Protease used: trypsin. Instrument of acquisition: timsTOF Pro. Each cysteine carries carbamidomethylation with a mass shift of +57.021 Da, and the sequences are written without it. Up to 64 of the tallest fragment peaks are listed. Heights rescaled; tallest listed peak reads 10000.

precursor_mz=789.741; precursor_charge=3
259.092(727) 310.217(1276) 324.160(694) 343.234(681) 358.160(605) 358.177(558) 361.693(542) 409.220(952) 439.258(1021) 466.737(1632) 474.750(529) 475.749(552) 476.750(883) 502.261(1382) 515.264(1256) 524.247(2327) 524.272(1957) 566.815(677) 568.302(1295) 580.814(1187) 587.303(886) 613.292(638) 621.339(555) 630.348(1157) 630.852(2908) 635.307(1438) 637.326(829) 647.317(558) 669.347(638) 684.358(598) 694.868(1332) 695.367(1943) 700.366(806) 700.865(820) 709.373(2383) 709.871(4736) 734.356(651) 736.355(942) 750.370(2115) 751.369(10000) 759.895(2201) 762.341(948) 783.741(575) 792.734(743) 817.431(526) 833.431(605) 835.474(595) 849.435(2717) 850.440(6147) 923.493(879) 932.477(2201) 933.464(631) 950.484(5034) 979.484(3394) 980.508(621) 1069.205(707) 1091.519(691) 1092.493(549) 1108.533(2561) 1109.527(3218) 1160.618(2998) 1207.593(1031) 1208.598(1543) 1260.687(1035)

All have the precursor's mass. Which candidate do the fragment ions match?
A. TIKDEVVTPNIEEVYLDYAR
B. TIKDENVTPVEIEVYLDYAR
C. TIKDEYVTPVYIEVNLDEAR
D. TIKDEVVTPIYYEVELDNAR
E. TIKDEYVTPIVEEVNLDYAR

Option E.

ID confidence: 0.99
Peak labels: internal-EE at 259.092, b_3 at 343.234, internal-VEE at 358.160, y_3 at 409.220, internal-PIVE at 439.258, b_8-H2O(2+) at 466.737, b_8(2+) at 475.749, b_9-H2O(2+) at 515.264, y_4 at 524.247, b_9(2+) at 524.272, internal-PIVEE at 568.302, b_10(2+) at 580.814, b_5 at 587.303, b_11-H2O(2+) at 621.339, b_11(2+) at 630.348, y_5 at 637.326, b_12(2+) at 694.868, b_12(2+) 13C at 695.367, y_12-H2O(2+) at 700.366, y_12-H2O(2+) 13C at 700.865, y_12(2+) at 709.373, b_6 at 750.370, y_6 at 751.369, y_13(2+) at 759.895, p-H2O(3+) at 783.741, b_7 at 849.435, y_7 at 850.440, b_8-H2O at 932.477, b_8-NH3 at 933.464, b_8 at 950.484, y_8 at 979.484, y_9 at 1108.533, y_9 13C at 1109.527, b_10 at 1160.618, y_10 at 1207.593